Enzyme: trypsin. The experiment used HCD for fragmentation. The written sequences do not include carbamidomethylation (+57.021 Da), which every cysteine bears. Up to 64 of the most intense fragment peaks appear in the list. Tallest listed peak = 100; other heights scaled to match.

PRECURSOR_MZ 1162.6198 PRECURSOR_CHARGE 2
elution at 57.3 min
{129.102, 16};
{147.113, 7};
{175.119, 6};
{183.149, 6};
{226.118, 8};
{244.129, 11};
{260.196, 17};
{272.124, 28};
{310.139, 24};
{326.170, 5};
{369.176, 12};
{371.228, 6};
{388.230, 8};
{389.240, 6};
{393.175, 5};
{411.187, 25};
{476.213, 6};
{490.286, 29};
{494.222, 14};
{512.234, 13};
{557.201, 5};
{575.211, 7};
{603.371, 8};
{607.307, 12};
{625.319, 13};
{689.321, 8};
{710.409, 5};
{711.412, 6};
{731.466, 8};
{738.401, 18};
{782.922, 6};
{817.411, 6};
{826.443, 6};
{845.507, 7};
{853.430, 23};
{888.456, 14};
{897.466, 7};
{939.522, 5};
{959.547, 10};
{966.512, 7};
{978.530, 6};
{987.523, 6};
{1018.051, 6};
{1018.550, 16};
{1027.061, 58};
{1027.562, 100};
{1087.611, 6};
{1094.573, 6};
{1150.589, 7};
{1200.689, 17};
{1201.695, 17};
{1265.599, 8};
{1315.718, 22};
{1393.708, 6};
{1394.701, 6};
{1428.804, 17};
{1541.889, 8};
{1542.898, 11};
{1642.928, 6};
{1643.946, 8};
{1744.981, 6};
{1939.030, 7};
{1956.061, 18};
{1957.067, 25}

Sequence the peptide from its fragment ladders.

From precursor m/z 1162.6198 and charge 2+, the neutral mass comes to 2323.225 Da.

The y-ion series, read from the C-terminus, with a start of 19.018 (water plus a proton):
y1 147.113: +128.095 = K
y2 260.196: +113.083 = L/I
y3 389.240: +129.044 = E
y4 490.286: +101.046 = T
y5 603.371: +113.085 = L/I
y6 731.466: +128.095 = K
y7 845.507: +114.041 = N
y8 959.547: +114.040 = N
y9 1087.611: +128.064 = Q
y10 1200.689: +113.078 = L/I
y11 1315.718: +115.029 = D
y12 1428.804: +113.086 = L/I
y13 1541.889: +113.085 = L/I
y14 1642.928: +101.039 = T
y 1956.061: +313.133 = a gap, not read here
The last y ion falls 368.17 short of MH+, which corresponds to a gap, not read here

b fragments, read from the N-terminus, starting with one proton (1.007):
b2 272.124: +271.117 = a mass that would fit D + R
b3 369.176: +97.052 = P

Reading, N- to C-terminus: <271.117>P<313.133>TLLDLQNNKLTELK (unresolved stretches are given as masses). L = Leu or Ile.

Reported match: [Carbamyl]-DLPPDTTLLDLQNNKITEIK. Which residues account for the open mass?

271.117 Da is [Carbamyl]-DL, whose residues add up to 271.117.
313.133 Da is PDT, whose residues add up to 313.127.
Calculated mass 2323.227 Da; observed 2323.225 Da.

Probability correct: 0.99
Matched peaks: 147.11: y1; 260.20: y2; 389.24: y3; 490.29: y4; 603.37: y5; 731.47: y6; 845.51: y7; 959.55: y8; 1087.61: y9; 1200.69: y10; 1315.72: y11; 1428.80: y12; 1541.89: y13; 1642.93: y14; 1956.06: y17; 978.53: y17^2; 1027.06: y18^2; 272.12: b2; 369.18: b3; 129.10: y1-H2O; 371.23: y3-H2O; 1939.03: y17-NH3; 1018.05: y18-H2O^2; 1018.55: y18-NH3^2; 244.13: a2; 310.14: PPD internal; 411.19: PPDT internal; 512.23: PPDTT internal; 625.32: PPDTTL internal; 1027.56: y18^2 iso1; 1201.70: y10 iso1; 1542.90: y13 iso1; 1957.07: y17 iso1